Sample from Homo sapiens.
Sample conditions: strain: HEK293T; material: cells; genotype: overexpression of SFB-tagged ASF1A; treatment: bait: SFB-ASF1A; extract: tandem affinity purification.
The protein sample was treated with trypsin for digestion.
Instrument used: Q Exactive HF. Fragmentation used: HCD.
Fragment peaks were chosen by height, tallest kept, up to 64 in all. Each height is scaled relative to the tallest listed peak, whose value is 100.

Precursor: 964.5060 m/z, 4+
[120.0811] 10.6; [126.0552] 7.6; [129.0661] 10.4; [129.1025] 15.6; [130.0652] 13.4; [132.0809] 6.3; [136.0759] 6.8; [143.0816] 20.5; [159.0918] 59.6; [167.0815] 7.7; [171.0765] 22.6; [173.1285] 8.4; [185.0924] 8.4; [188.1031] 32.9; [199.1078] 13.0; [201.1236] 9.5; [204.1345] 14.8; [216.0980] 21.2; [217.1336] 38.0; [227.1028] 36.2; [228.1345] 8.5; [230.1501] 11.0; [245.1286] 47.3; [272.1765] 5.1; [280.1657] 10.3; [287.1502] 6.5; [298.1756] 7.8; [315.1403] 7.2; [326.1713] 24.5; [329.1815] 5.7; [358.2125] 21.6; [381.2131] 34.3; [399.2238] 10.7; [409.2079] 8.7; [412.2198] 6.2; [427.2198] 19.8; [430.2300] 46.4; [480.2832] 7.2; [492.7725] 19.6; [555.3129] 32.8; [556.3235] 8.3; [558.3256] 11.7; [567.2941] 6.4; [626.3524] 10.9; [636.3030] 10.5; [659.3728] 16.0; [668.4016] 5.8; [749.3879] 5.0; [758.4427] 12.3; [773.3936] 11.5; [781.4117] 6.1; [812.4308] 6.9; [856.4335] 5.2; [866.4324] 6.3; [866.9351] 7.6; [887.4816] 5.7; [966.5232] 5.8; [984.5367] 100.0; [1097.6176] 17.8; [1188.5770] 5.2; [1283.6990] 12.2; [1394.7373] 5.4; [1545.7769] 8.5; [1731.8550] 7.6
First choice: NTPFLYDLVM[+15.9949]THALQWPSLTVQWLPEVTKPEGK
Match confidence: 0.90
Could also be: n/a
Modified residues: oxidation on M10
Mass error: +5.1 ppm
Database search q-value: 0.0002
Source protein: Histone-binding protein RBBP7 (RBBP7, Q16576)
Protein positions: 26-58
Protein's organism: Homo sapiens
Measured neutral mass: 3853.995 Da
Stretches of unproven order: N1-T2, P3-Q22, P30-E31, G32-K33
Assigned peaks: 120.0811: F immonium; 129.1025: y(1)-H2O; 136.0759: Y immonium; 159.0918: W immonium; 167.0815: int PS-H2O; 173.1285: int SL-CO; 185.0924: int PS; 188.1031: a(2); 199.1078: int TP; 201.1236: int SL; 204.1345: y(2); 216.0980: b(2); 217.1336: int PF-CO; 227.1028: int PE; 228.1345: int VQ; 230.1501: int TK; 245.1286: int PF; 280.1657: int PSL-H2O; 298.1756: int PSL; 326.1713: int PEV; 329.1815: int TVQ; 358.2125: int PFL; 399.2238: int PSLT; 412.2198: y(4)-H2O; 427.2198: int PEVT; 430.2300: y(4); 492.7725: y(9)²⁺; 555.3129: int PEVTK; 558.3256: y(5); 626.3524: int PSLTVQ; 636.3030: int PFLYD; 659.3728: y(6); 749.3879: int PFLYDL; 758.4427: y(7); 887.4816: y(8); 966.5232: y(9)-H2O; 984.5367: y(9); 1097.6176: y(10); 1283.6990: y(11); 1394.7373: y(12)-NH3